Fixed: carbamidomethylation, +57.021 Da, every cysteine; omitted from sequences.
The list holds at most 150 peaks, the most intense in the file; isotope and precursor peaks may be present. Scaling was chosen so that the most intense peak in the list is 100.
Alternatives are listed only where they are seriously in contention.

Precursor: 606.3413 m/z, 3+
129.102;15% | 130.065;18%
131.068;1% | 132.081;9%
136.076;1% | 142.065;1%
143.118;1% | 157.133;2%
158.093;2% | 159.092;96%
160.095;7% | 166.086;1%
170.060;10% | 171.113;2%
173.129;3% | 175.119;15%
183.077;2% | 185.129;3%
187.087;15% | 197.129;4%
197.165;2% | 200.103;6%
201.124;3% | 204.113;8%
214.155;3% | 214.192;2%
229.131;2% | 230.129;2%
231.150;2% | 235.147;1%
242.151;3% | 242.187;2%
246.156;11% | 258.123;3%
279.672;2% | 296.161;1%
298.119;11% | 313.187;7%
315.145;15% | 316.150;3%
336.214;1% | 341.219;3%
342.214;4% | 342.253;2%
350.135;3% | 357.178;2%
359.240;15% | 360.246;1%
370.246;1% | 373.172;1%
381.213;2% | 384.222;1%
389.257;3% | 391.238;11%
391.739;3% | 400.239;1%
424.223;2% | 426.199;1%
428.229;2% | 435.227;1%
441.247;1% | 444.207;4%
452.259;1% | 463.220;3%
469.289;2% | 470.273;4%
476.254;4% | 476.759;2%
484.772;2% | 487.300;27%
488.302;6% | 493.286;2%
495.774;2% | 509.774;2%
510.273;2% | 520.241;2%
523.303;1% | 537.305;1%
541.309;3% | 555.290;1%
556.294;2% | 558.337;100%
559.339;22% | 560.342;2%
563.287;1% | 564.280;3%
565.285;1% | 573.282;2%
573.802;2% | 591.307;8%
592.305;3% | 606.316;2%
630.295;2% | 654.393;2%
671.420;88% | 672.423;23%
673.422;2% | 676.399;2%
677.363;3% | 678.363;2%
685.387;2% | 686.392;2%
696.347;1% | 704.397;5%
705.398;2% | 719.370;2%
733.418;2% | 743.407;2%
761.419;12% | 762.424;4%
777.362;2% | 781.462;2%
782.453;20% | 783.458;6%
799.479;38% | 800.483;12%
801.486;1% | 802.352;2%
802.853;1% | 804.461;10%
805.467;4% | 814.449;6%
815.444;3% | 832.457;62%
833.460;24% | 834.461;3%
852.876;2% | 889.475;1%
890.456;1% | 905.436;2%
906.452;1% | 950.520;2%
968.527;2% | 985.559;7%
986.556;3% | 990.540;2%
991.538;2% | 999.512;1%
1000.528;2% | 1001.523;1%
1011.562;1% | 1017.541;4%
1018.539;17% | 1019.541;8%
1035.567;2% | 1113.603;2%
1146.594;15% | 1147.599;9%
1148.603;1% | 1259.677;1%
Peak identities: 175.119 is y1; 246.156 is y2; 359.240 is y3; 487.300 is y4; 558.337 is y5; 279.672 is y5++; 671.420 is y6; 336.214 is y6++; 799.479 is y7; 400.239 is y7++; 985.559 is y8; 493.286 is y8++; 242.187 is b2; 389.257 is b3; 296.161 is b5++; 704.397 is b6; 761.419 is b7; 381.213 is b7++; 832.457 is b8; 1018.539 is b9; 509.774 is b9++; 1146.594 is b10; 573.802 is b10++; 1259.677 is b11; 158.093 is y1-NH3; 229.131 is y2-NH3; 342.214 is y3-NH3; 469.289 is y4-H2O; 470.273 is y4-NH3; 541.309 is y5-NH3; 654.393 is y6-NH3; 782.453 is y7-NH3; 968.527 is y8-NH3; 484.772 is y8-NH3++; 743.407 is b7-H2O; 814.449 is b8-H2O; 1000.528 is b9-H2O; 214.192 is a2; 676.399 is a6; 733.418 is a7; 804.461 is a8; 990.540 is a9; 143.118 is internal-LG-CO; 157.133 is internal-IA-CO; 171.113 is internal-LG; 185.129 is internal-IA; 200.103 is internal-AQ; 214.155 is internal-QI-CO; 230.129 is internal-AW-CO; 242.151 is internal-QI; 258.123 is internal-AW; 313.187 is internal-QIA; 315.145 is internal-WQ; 316.150 is internal-SDL; 350.135 is internal-FSD; 357.178 is internal-DLGA; 373.172 is internal-SDLG; 384.222 is internal-AQLA; 428.229 is internal-WQI; 441.247 is internal-QIAQ; 463.220 is internal-IFSD; 159.092 is immonium W; 160.095 is immonium W isotope; 360.246 is y3 isotope; 488.302 is y4 isotope; 510.273 is b9++ isotope; 559.339 is y5 isotope; 560.342 is y5 2nd isotope; 672.423 is y6 isotope; 673.422 is y6 2nd isotope; 705.398 is b6 isotope; 762.424 is b7 isotope; 783.458 is y7-NH3 isotope; 800.483 is y7 isotope; 801.486 is y7 2nd isotope; 805.467 is a8 isotope; 815.444 is b8-H2O isotope; 833.460 is b8 isotope; 834.461 is b8 2nd isotope; 986.556 is y8 isotope; 991.538 is a9 isotope; 1001.523 is b9-H2O isotope; 1019.541 is b9 isotope; 1147.599 is b10 isotope; 1148.603 is b10 2nd isotope
First choice: KIFSDLGAWQIAQLAR, confident, 99%
Modified residues: none; Molecular formula: C84H133N23O22; Monoisotopic mass: 1815.9996 Da; Precursor error: +1.4 ppm; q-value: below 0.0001; From protein: Acetyl-coenzyme A carboxylase carboxyl transferase subunit alpha (accA, Q7N8N1); Protein positions: 53-68; Protein's organism: Photorhabdus laumondii; Observed mass: 1816.002 Da; Order not shown by the fragments: K1-I2, S4-D5

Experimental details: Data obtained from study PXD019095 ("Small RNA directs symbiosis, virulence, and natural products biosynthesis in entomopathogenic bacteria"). Material from Photorhabdus laumondii was analysed. Digestion: trypsin. Mass spectrometer: Q Exactive.